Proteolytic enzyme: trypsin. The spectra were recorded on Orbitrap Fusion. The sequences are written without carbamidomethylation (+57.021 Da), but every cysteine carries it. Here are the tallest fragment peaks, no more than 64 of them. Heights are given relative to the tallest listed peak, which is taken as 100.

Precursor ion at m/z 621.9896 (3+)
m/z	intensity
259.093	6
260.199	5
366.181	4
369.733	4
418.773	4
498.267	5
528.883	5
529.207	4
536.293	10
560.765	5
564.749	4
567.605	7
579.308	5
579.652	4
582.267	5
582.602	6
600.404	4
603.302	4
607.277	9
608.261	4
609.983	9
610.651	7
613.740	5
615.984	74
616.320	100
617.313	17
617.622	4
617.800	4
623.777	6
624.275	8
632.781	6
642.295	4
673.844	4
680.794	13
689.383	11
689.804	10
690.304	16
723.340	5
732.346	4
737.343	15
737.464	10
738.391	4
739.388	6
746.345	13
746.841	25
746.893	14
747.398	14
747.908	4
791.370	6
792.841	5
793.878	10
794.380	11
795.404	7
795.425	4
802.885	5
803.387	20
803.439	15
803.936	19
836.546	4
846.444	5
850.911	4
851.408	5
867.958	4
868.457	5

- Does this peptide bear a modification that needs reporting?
  No.

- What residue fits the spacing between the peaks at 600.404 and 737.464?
  The residue mass of histidine (H) is 137.059, which matches the gap of 137.060.

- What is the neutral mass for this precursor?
  With 1.00728 as the proton mass, (m/z − 1.00728) × 3 = 1862.947 Da.

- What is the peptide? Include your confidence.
  EEIDHFEQVHNIIIK - confident

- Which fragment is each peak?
  b2 (259.093), y2 (260.199), y7^2+ (418.773), y12^3+ (498.267), int DHFE (529.207), y5 (600.404), p-H2O^3+ (615.984), p-NH3^3+ (616.320), b10-H2O^2+ (623.777), b10-H2O^2+ M+1 (624.275), b10^2+ (632.781), b11-H2O^2+ (680.794), y11^2+ (689.383), b11^2+ (689.804), b12-H2O^2+ (737.343), y6 (737.464), y12-NH3^2+ (738.391), b12^2+ (746.345), y12^2+ (746.893), y12^2+ M+1 (747.398), b13-H2O^2+ (793.878), b13-NH3^2+ (794.380), b13^2+ (802.885), y13^2+ (803.439), y13^2+ M+1 (803.936), y7 (836.546), b14-NH3^2+ (850.911), b14-NH3^2+ M+1 (851.408), y14^2+ (867.958), y14^2+ M+1 (868.457)